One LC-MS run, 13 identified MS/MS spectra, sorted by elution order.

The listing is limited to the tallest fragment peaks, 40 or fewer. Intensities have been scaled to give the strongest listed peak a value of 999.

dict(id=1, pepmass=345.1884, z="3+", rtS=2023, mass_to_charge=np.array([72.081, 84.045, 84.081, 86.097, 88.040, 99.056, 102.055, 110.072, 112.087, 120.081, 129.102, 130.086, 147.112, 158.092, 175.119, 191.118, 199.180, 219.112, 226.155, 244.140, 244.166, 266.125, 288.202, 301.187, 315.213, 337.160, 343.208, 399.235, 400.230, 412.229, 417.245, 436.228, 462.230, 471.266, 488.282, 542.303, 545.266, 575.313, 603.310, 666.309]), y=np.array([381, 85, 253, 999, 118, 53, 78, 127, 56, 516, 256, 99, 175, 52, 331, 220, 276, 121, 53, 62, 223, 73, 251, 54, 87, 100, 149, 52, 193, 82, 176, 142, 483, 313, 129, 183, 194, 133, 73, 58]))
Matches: {"RSVSDAELR with an M+1 precursor": "99%"}
Modified residues: none | Chemical formula: C41H73N15O16 | Intensity explained: 46% | Cleavages seen: 7 of 8
Peak annotations: 86.097 is immonium L/I; 72.081 is immonium V; 175.119 is y1; 288.202 is y2; 545.266 is b5; 417.245 is y3; 343.208 is b3; 488.282 is y4; 88.040 is immonium D; 337.160 is y6-NH3++; 315.213 is a3; 84.045 is immonium E-H2O; 412.229 is b4-H2O; 102.055 is immonium E; 603.310 is y5; 244.140 is b2; 112.087 is immonium R-NH3; 158.092 is y1-NH3; 399.235 is y3-H2O

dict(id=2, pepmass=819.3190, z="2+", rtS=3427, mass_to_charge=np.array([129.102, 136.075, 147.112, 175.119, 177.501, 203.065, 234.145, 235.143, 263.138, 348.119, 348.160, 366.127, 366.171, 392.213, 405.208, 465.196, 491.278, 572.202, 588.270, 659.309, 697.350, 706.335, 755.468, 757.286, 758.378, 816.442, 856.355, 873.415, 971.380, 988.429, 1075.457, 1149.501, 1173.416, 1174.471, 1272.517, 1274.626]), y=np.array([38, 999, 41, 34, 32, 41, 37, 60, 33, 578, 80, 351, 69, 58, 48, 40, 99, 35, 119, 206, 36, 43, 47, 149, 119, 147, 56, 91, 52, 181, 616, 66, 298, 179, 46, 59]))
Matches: {"DSYVSDDVANS[Phospho]TER": "95%"}
Modified residues: phosphorylation on S11 | Chemical formula: C62H97N18O32P | Precursor mass error: -1.2 ppm | Intensity explained: 73% | Cleavages seen: 9 of 13
Peak annotations: 136.075 is immonium Y; 1075.457 is y10-H3PO4; 348.119 is b3-H2O; 366.127 is b3; 659.309 is y6-H3PO4; 988.429 is y9-H3PO4; 757.286 is y6; 758.378 is y7-H3PO4; 588.270 is y5-H3PO4; 235.143 is int YV-CO; 856.355 is y7; 971.380 is y8; 405.208 is y3; 1272.517 is y11; 203.065 is b2; 465.196 is b4; 572.202 is y4; 175.119 is y1; 263.138 is int YV

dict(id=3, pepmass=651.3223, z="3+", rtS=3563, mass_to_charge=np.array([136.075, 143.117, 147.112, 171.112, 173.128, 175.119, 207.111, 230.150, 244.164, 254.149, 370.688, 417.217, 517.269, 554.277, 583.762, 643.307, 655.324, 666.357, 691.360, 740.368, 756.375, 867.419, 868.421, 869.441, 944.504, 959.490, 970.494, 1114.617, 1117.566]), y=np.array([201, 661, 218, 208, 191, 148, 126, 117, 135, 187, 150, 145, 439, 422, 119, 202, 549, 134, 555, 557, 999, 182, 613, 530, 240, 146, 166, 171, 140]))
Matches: {"KTVSFSDDTTLTTHQNR with an M+1 precursor": "90%"}
Modified residues: none | Chemical formula: C81H131N25O31 | Intensity explained: 29% | Cleavages seen: 7 of 16
Peak annotations: 756.375 is y6; 655.324 is y5; 554.277 is y4; 970.494 is y8; 175.119 is y1; 417.217 is y3; 230.150 is b2

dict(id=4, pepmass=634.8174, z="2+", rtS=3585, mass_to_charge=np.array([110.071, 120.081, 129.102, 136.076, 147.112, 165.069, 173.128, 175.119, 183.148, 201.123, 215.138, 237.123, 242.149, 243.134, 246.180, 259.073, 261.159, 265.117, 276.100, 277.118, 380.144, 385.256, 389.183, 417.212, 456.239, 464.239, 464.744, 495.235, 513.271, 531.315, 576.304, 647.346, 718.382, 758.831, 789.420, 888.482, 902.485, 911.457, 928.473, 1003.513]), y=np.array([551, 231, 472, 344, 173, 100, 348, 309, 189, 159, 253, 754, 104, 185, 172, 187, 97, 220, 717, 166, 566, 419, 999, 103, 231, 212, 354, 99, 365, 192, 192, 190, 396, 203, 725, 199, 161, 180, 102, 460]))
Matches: {"TYDVAAASVTNR with an M+1 precursor": "99%"}
Modified residues: none | Chemical formula: C53H86N16O20 | Intensity explained: 37% | Cleavages seen: 7 of 11
Peak annotations: 237.123 is a2; 789.420 is y8; 380.144 is b3; 1003.513 is y10; 718.382 is y7; 136.076 is immonium Y; 175.119 is y1; 265.117 is b2; 888.482 is y9; 576.304 is y5; 647.346 is y6; 242.149 is int VAA

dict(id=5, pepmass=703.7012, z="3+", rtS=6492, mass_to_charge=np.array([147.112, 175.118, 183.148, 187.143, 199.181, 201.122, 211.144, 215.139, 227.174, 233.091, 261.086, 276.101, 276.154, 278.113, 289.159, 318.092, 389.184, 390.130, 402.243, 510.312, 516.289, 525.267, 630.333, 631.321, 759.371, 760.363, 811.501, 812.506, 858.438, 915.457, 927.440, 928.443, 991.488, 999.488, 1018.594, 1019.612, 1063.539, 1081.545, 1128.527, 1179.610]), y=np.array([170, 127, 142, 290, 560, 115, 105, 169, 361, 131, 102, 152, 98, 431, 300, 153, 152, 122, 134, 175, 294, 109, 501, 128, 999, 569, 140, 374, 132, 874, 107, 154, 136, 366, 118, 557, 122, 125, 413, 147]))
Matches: {"IIGTPIGEQN[Deamidated]GLGVENNINR": "85%", "IIGTPIGEQ[Deamidated]NGLGVENNINR": "5%"}
Modified residues: deamidation on N10 | Chemical formula: C89H149N27O32 | Precursor mass error: -2.1 ppm | Intensity explained: 47% | Cleavages seen: 10 of 19
Peak annotations (best match): 759.371 is y6; 915.457 is y8; 199.181 is a2; 630.333 is y5; 227.174 is b2; 289.159 is y2; 516.289 is y4; 183.148 is int PI-CO; 402.243 is y3; 858.438 is y7; 175.118 is y1; 1081.545 is b11; 1063.539 is b11-H2O; 525.267 is int PIGEQ; 211.144 is int PI

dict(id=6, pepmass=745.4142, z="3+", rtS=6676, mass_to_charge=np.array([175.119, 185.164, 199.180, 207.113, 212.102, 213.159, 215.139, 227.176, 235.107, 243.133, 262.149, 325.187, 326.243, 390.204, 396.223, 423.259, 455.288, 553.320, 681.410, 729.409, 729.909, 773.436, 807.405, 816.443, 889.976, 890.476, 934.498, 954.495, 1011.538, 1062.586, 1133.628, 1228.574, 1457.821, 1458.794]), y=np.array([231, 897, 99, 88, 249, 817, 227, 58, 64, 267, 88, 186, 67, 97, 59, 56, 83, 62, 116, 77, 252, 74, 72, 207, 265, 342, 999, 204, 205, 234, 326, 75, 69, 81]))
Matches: {"VIIEFSSPNIAKPFHAGHLR with an M+1 precursor": "99%"}
Modified residues: none | Chemical formula: C104H161N29O26 | Intensity explained: 89% | Cleavages seen: 10 of 19
Peak annotations: 934.498 is y8; 185.164 is a2; 213.159 is b2; 890.476 is y16++ 13C; 1133.628 is y10; 243.133 is int IE; 889.976 is y16++; 729.909 is y13++ 13C; 212.102 is int PN; 1062.586 is y9; 175.119 is y1; 215.139 is int IE-CO; 816.443 is y15++; 954.495 is y17++; 325.187 is int PNI; 199.180 is int II-CO; 390.204 is int IEF; 207.113 is int FS-CO; 455.288 is b4; 729.409 is y13++; 1457.821 is y13; 326.243 is b3; 235.107 is int FS; 553.320 is y5; 396.223 is int PNIA; 227.176 is int II

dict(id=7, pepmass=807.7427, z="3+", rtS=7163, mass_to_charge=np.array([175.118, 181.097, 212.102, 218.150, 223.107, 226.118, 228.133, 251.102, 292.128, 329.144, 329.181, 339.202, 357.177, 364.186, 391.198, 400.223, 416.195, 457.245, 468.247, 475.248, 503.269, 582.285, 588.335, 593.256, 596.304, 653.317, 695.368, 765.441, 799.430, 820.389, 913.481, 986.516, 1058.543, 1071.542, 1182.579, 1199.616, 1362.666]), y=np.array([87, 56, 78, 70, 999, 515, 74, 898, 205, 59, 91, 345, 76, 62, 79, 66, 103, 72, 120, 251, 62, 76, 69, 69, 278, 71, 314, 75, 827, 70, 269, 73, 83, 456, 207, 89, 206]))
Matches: {"SYIPQIEQVYQGTNPNIQEAK with an M+1 precursor": "99%"}
Modified residues: none | Chemical formula: C107H166N28O36 | Intensity explained: 91% | Cleavages seen: 10 of 20
Peak annotations: 223.107 is a2; 251.102 is b2; 799.430 is y7; 226.118 is int PQ; 1071.542 is y10; 339.202 is int IPQ; 695.368 is int PQIEQV; 596.304 is int PQIEQ; 913.481 is y8; 475.248 is y4; 1182.579 is y11-NH3; 1362.666 is y12; 292.128 is int YQ; 468.247 is int PQIE; 329.181 is y3-H2O; 1199.616 is y11; 1058.543 is b9; 391.198 is int QVY; 212.102 is int NP; 357.177 is int EQV; 582.285 is int PNIQE; 228.133 is int QV; 457.245 is y8++; 218.150 is y2; 588.335 is y5; 400.223 is y7++; 364.186 is b3; 329.144 is int QEA

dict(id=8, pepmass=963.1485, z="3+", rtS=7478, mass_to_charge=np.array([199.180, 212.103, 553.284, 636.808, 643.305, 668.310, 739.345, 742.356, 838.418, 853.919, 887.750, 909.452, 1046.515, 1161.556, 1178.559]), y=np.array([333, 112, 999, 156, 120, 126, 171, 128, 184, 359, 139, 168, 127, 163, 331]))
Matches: {"IIPPYGIDAYTSIPNPEHAVAN[Deamidated]GPSHR": "90%"}
Modified residues: deamidation on N22 | Chemical formula: C130H195N35O40 | Precursor mass error: -2.2 ppm | Intensity explained: 73% | Cleavages seen: 8 of 26
Peak annotations: 553.284 is y5; 199.180 is a2; 838.418 is y8; 739.345 is y7; 909.452 is y9; 636.808 is y12++; 742.356 is y14++; 1046.515 is y10; 668.310 is y6; 643.305 is int PPYGID; 212.103 is int PN

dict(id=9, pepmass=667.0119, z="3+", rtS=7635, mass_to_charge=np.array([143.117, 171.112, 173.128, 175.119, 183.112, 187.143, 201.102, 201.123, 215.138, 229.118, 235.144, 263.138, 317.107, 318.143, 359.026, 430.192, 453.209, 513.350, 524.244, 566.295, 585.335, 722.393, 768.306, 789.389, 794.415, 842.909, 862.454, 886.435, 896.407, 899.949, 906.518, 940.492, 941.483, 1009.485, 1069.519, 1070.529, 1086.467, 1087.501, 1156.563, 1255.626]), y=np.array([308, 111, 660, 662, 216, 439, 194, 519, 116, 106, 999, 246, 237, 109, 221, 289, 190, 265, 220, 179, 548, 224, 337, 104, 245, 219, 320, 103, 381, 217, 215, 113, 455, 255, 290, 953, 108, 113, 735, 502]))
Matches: {"VTIDSNIVFIKEDSFDR with an M+1 precursor": "99%"}
Modified residues: none | Chemical formula: C89H140N22O30 | Intensity explained: 46% | Cleavages seen: 9 of 16
Peak annotations: 1156.563 is y9; 175.119 is y1; 173.128 is a2; 201.123 is b2; 1255.626 is y10; 187.143 is int TI-CO; 896.407 is y7; 768.306 is y6; 430.192 is int IDSN; 1009.485 is y8; 317.107 is int DSN; 524.244 is y4; 842.909 is y14++; 183.112 is b2-H2O; 215.138 is int TI; 229.118 is int ID

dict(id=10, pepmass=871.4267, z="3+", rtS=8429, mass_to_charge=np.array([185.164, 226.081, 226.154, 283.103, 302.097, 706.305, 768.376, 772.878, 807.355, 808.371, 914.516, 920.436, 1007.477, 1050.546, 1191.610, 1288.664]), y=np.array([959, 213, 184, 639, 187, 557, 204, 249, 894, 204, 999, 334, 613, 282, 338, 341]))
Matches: {"IHQSHLVVPYC[Methylthio]PIASITGTGSNDR with an M+1 precursor": "90%"}
Modified residues: methylthio (MMTS) blocking on C11 | Chemical formula: C112H179N33O35S2 | Intensity explained: 57% | Cleavages seen: 7 of 23
Peak annotations: 914.516 is b8; 807.355 is y8; 1007.477 is y10; 706.305 is y7; 1288.664 is y13; 1191.610 is y12; 920.436 is y9

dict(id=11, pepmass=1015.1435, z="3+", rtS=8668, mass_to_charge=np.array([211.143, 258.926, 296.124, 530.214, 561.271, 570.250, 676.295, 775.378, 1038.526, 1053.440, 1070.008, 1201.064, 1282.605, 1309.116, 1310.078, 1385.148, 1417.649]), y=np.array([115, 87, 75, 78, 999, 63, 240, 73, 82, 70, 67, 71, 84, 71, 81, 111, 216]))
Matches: {"IPSESEFDFNLLRPTM[Oxidation]NNFVN[Deamidated]GQSNR": "90%"}
Modified residues: oxidation on M16 and deamidation on N21 | Chemical formula: C131H199N37O45S | Precursor mass error: -1.8 ppm | Intensity explained: 63% | Cleavages seen: 7 of 25
Peak annotations: 561.271 is y5; 676.295 is y6; 211.143 is b2; 775.378 is y7; 1201.064 is y20++; 1309.116 is y22++; 1070.008 is y18++

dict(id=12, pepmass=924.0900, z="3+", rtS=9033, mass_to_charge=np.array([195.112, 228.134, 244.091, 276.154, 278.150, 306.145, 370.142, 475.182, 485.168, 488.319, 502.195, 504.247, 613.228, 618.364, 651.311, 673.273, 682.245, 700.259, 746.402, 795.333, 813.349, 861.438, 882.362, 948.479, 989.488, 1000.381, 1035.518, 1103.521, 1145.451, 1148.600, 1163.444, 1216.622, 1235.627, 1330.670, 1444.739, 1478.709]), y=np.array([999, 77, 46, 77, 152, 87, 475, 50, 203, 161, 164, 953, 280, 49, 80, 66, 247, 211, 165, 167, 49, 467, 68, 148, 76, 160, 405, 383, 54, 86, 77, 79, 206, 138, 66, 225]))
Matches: {"TGLNGDDPDDYYLNLNQDEESLLR with an M+1 precursor": "90%"}
Modified residues: none | Chemical formula: C117H177N31O47 | Intensity explained: 25% | Cleavages seen: 10 of 23
Peak annotations: 861.438 is y7; 1103.521 is y9; 746.402 is y6; 488.319 is y4; 1000.381 is b10; 1330.670 is y11; 1216.622 is y10; 1163.444 is b11; 989.488 is y8; 673.273 is b7; 1145.451 is b11-H2O

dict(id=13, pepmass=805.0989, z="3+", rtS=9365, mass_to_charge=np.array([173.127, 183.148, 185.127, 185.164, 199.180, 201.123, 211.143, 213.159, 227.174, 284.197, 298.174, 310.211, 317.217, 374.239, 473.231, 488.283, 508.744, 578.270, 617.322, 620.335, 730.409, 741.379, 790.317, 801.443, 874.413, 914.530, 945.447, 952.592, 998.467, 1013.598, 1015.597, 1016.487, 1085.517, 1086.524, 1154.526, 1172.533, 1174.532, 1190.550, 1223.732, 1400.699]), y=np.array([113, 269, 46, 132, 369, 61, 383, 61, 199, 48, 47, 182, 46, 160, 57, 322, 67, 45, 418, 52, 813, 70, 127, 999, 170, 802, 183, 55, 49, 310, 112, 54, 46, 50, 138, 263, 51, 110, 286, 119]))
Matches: {"LLN[Deamidated]GSSSVDAASSPLVIAIENGGIK": "90%"}
Modified residues: deamidation on N3 | Chemical formula: C104H177N27O38 | Precursor mass error: +0.0 ppm | Intensity explained: 89% | Cleavages seen: 13 of 24
Peak annotations: 801.443 is y8; 730.409 is y7; 914.530 is y9; 617.322 is y6; 211.143 is int PL; 199.180 is a2; 488.283 is y5; 1013.598 is y10; 1223.732 is y12; 183.148 is int PL-CO; 1172.533 is b13-H2O; 227.174 is b2; 945.447 is b10; 310.211 is int PLV; 874.413 is b9; 374.239 is y4; 185.164 is int LV-CO; 1400.699 is b15; 1190.550 is b13; 741.379 is b8-H2O; 213.159 is int LV; 1016.487 is b11; 1086.524 is b12-H2O 13C; 998.467 is b11-H2O; 284.197 is int VIA; 298.174 is int SPL; 185.127 is int IA; 1085.517 is b12-H2O; 317.217 is y3

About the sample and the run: The analysed material came from Saccharomyces cerevisiae. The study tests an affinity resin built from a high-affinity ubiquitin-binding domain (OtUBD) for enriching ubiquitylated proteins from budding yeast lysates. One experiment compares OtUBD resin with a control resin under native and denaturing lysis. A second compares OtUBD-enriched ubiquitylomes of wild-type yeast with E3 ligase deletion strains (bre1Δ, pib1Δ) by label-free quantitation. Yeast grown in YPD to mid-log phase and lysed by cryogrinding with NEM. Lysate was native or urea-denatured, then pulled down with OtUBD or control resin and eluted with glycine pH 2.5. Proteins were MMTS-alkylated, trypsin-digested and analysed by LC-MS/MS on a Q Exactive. Recorded for this sample: material: whole cell lysate, affinity pulldown eluate; medium: YPD; time: mid-exponential phase. The digest was prepared with trypsin. Mass spectrometer: Q Exactive.